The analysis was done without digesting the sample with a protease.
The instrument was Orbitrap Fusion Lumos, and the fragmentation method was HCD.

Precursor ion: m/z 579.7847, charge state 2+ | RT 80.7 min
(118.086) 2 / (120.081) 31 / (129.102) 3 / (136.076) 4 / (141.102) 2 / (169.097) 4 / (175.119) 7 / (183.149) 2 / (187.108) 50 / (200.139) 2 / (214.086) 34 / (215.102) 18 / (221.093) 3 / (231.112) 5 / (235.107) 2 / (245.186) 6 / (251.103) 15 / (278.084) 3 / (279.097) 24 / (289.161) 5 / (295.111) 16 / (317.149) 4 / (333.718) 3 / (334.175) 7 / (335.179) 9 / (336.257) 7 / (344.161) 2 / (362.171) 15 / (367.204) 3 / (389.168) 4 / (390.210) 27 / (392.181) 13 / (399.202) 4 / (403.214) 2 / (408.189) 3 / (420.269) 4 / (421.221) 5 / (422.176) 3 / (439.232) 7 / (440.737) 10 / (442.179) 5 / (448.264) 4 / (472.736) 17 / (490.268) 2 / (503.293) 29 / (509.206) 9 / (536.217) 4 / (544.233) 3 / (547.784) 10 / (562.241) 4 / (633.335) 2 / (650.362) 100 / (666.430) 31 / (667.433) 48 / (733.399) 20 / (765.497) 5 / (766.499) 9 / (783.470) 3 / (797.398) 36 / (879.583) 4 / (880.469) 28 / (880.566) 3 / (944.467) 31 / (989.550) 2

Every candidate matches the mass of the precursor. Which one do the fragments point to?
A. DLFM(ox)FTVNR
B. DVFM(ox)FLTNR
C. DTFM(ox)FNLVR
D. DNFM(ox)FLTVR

B, DVFM(ox)FLTNR. Number of matched b and y ions: 2 for A, 12 for B, 1 for C and 1 for D.

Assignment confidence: 99%
Fragment matches: immonium F 120.081, y1 175.119, a2 187.108, b2 215.102, y2 289.161, internal FM(ox) 295.111, a3 334.175, b3-H2O 344.161, b3 362.171, y6-CH4SO++ 367.204, y3 390.210, y6++ 399.202, y7-CH4SO++ 440.737, internal FM(ox)F 442.179, y7++ 472.736, y4 503.293, b4 509.206, precursor-CH4SO++ 547.784, y5-NH3 633.335, y5 650.362, y6-CH4SO 733.399, y6 797.398, y7-CH4SO 880.469, y7 944.467